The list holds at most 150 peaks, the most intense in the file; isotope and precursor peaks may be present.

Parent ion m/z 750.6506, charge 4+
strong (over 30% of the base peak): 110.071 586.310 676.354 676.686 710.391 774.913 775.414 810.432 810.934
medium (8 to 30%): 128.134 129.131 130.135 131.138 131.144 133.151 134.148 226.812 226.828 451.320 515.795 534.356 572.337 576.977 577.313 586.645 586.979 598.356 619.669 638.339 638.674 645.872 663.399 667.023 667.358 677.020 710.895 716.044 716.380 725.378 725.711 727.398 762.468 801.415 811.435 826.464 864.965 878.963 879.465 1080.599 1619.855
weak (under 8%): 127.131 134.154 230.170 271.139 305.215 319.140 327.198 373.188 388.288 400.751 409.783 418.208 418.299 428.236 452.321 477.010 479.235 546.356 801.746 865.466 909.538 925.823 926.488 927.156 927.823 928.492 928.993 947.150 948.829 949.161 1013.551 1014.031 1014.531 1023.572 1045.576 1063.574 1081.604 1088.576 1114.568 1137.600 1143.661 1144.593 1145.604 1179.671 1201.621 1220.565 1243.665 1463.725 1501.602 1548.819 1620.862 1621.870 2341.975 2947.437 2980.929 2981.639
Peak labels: 451.320 -> y1, 598.356 -> y2, 727.398 -> y3, 826.464 -> y4, 1144.593 -> y7, 1243.665 -> y8, 418.299 -> b1, 400.751 -> b4^2+, 515.795 -> b6^2+, 1143.661 -> b7, 572.337 -> b7^2+, 645.872 -> b8^2+, 710.391 -> b9^2+, 1548.819 -> b10, 774.913 -> b10^2+, 1619.855 -> b11, 810.432 -> b11^2+, 878.963 -> b12^2+, 586.310 -> b12^3+, 928.492 -> b13^2+, 638.339 -> b14^3+, 1014.031 -> b15^2+, 676.354 -> b15^3+, 725.378 -> b16^3+, 1201.621 -> b18^2+, 801.415 -> b18^3+, 534.356 -> y2-64, 663.399 -> y3-64, 762.468 -> y4-64, 909.538 -> y5-64, 1023.572 -> y6-64, 1080.599 -> y7-64, 1179.671 -> y8-64, 1013.551 -> b6-17, 271.139 -> internal VGN, 319.140 -> internal GNF, 418.208 -> internal VGNF, 110.071 -> H immonium, 305.215 -> tag ion, 127.131 -> tag reporter, 128.134 -> tag reporter, 129.131 -> tag reporter, 130.135 -> tag reporter, 131.138 -> tag reporter, 131.144 -> tag reporter, 133.151 -> tag reporter, 134.148 -> tag reporter, 134.154 -> tag reporter, 452.321 -> y1 M+1, 586.645 -> b12^3+ M+1, 586.979 -> b12^3+ M+2, 638.674 -> b14^3+ M+1, 676.686 -> b15^3+ M+1, 677.020 -> b15^3+ M+2, 710.895 -> b9^2+ M+1, 725.711 -> b16^3+ M+1, 775.414 -> b10^2+ M+1, 801.746 -> b18^3+ M+1, 810.934 -> b11^2+ M+1, 811.435 -> b11^2+ M+2, 879.465 -> b12^2+ M+1, 928.993 -> b13^2+ M+1, 1014.531 -> b15^2+ M+1, 1081.604 -> y7-64 M+1, 1145.604 -> y7 M+1, 1620.862 -> b11 M+1, 1621.870 -> b11 M+2
Likeliest peptide: (tmtpro)-LRPETEIFEEAHVGNFVEM(ox)K(tmtpro), very strong, 99%
Elemental formula: C122[13C]14H213N29[15N]4O40S
Mass error: +0.5 ppm
Source protein: Bifunctional protein GlmU (glmU, Q6MHV9)
Protein positions: 327-346
Protein's organism: Bdellovibrio bacteriovorus
Order not fixed by the main ion series: R2-E4, T5-E6

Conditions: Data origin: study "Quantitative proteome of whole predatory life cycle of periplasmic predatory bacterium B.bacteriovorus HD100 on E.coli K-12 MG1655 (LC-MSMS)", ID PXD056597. The sample under study is from Bdellovibrio bacteriovorus HD100. The sample: strain: HD100 and K-12 MG1655; material: cell pellet; genotype: wild type; medium: Ca/HEPES buffer. Proteins were proteolysed with trypsin. Mass spectrometer: Orbitrap Fusion Lumos.